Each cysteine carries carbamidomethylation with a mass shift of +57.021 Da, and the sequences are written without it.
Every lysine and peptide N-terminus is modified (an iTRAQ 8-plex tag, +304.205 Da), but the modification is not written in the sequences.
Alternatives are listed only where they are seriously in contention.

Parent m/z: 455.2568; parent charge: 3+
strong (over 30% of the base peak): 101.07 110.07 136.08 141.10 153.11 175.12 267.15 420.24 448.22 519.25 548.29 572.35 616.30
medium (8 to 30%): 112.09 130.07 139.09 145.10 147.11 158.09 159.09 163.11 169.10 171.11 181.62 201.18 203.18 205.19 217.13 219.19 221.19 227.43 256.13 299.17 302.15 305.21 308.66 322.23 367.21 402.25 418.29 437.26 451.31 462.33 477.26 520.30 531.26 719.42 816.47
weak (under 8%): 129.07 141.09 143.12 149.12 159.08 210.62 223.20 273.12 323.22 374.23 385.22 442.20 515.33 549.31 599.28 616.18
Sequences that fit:
  DQPFGIQVR [secure, 99%]
PTMs: only the fixed ones
Formula: C54[13C]7H98N17[15N]O17
Monoisotopic mass: 1362.7563 Da
Precursor error: -5.6 ppm
Intensity explained: 33%
Bonds covered: 7 of 8
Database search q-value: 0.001
Protein: CBF1-interacting co-repressor CIR N-terminal domain-containing protein (A0A8C2QT54)
Location: 116-124
Neutral mass: 1362.749 Da
Labelled peaks: 101.07 -> immonium Q | 112.09 -> immonium R-17 | 158.09 -> y1-17 | 175.12 -> y1 | 299.17 -> internal GIQ | 302.15 -> internal PFG | 385.22 -> y3-17 | 402.25 -> y3 | 420.24 -> b1 | 515.33 -> y4 | 520.30 -> a2 | 531.26 -> b2-17 | 548.29 -> b2 | 572.35 -> y5 | 719.42 -> y6 | 816.47 -> y7

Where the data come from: Sampled organism(s): Capra hircus. Sample details: strain: Anhui white goat; material: ovary; itraq mix: prepubertal and pubertal ovaries. Protease used: trypsin. Which instrument? Q Exactive HF.